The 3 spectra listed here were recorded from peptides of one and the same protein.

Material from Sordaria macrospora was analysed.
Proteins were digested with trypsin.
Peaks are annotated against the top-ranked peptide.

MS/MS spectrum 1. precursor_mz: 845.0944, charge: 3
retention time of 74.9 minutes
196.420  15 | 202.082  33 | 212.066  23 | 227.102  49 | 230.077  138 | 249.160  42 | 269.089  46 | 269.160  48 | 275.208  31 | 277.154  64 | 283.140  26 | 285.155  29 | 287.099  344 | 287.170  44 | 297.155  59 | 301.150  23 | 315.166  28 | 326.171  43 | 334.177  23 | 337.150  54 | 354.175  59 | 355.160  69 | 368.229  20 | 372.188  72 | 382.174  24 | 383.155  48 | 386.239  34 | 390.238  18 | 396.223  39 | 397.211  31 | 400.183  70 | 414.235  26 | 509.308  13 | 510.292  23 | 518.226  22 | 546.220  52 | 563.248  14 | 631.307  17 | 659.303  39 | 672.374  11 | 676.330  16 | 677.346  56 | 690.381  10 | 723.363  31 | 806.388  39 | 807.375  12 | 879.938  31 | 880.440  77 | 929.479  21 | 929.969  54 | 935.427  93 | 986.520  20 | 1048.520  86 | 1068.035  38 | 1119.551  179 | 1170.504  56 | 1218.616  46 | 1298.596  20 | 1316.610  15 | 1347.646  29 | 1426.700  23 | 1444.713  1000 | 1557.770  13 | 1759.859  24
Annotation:
ion	m/z
y2	275.21
y3	390.24
y6	677.35
y7	806.39
y8	935.43
y9	1048.52
y10	1119.55
y11	1218.62
y12	1347.65
y13	1444.71
y17 2+	879.94
y18 2+	929.48
b2	230.08
b3	287.10
b4	400.18
b5	563.25
b6	676.33
y13-H2O	1426.70
b2-H2O	212.07
b3-H2O	269.09
b4-H2O	382.17
b4-NH3	383.16
b5-NH3	546.22
b6-NH3	659.30
a2	202.08
a4	372.19
internal-PE	227.10
internal-IY-CO	249.16
internal-IY	277.15
internal-NGI	285.16
internal-VGGS	301.15
internal-GGSI	315.17
internal-PEV	326.17
internal-GIY	334.18
internal-PEVA	397.21
internal-PEVAI	510.29
Peptide call: DNGIYLVGGSIPEVAIEEGTEDKK (high)

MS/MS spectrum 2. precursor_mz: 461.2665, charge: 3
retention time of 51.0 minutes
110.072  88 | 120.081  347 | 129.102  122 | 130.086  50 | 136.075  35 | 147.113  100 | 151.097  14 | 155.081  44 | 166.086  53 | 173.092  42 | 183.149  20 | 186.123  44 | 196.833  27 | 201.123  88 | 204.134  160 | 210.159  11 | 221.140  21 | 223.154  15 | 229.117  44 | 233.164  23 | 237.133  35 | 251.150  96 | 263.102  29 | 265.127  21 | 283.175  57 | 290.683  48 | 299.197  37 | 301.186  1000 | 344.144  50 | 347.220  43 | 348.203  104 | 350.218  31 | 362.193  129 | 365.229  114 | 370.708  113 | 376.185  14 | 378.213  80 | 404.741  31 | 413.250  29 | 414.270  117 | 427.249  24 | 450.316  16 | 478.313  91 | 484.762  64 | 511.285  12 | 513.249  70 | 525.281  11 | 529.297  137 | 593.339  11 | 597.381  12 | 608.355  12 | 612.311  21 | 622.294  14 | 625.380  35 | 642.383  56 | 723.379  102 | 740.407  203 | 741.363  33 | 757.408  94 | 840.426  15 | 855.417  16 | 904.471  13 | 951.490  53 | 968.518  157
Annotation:
ion	m/z
y1	147.11
y2	204.13
y3	301.19
y3 2+	151.10
y4	414.27
y5	529.30
y6	642.38
y7	757.41
y8	904.47
b3	365.23
b4	478.31
b5	625.38
b6	740.41
b6 2+	370.71
b7 2+	427.25
b8	968.52
b8 2+	484.76
y1-H2O	129.10
y1-NH3	130.09
y2-H2O	186.12
y3-H2O	283.18
y5-H2O	511.29
b2-H2O	210.16
b3-H2O	347.22
b3-NH3	348.20
b5-NH3	608.36
b6-NH3	723.38
b6-NH3 2+	362.19
b8-NH3	951.49
a4	450.32
internal-PG	155.08
internal-DI-CO	201.12
internal-HL-CO	223.15
internal-DI	229.12
internal-VH	237.13
internal-HL	251.15
internal-FD	263.10
internal-DID	344.14
internal-VHL	350.22
internal-LFD	376.19
internal-HLFD	513.25
Imm-H	110.07
Imm-F	120.08
Peptide call: KVHLFDIDIPGK (high)

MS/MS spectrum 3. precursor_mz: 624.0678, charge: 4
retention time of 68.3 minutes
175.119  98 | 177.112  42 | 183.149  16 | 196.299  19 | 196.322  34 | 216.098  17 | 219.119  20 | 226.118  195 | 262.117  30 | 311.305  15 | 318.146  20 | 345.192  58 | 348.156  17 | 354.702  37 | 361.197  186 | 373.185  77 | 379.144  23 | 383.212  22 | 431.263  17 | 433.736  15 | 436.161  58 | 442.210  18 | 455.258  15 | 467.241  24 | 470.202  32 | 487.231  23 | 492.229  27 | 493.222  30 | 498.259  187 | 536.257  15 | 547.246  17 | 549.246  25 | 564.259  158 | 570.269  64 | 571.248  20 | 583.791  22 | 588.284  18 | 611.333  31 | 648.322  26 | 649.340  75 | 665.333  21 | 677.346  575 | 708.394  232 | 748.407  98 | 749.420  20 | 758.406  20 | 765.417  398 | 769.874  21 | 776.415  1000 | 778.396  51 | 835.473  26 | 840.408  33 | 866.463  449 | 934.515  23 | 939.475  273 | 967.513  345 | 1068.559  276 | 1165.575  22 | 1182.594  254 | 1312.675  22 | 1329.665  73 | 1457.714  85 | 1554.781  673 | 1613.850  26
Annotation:
ion	m/z
y1	175.12
y2	361.20
y3	498.26
y4	611.33
y5	708.39
y5 2+	354.70
y6	765.42
y6 2+	383.21
y7	866.46
y7 2+	433.74
y8	967.51
y9	1068.56
y10	1182.59
y11	1329.67
y11 2+	665.33
y13	1457.71
y14	1554.78
b4	493.22
b5	564.26
b6	677.35
b7	776.42
b8	939.48
y10-NH3	1165.58
b7-H2O	758.41
internal-NT	216.10
internal-PGA	226.12
internal-FN	262.12
internal-YPG	318.15
internal-PGAF	373.19
internal-C(cam)FA	379.14
internal-FALV	431.26
internal-GC(cam)FA	436.16
internal-PGAFN	487.23
internal-C(cam)FAL	492.23
Peptide call: KGC(cam)FALVYPGAFNTTTGPLHWR (high)

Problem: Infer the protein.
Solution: CN hydrolase domain-containing protein (SMACR_06607, A0A8S8ZK34).

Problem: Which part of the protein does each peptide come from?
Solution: DNGIYLVGGSIPEVAIEEGTEDKK (144-167), KVHLFDIDIPGK (188-199), KGCFALVYPGAFNTTTGPLHWR (245-266).

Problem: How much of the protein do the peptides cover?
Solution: The coverage comes to 58 of 407 residues, or 14%.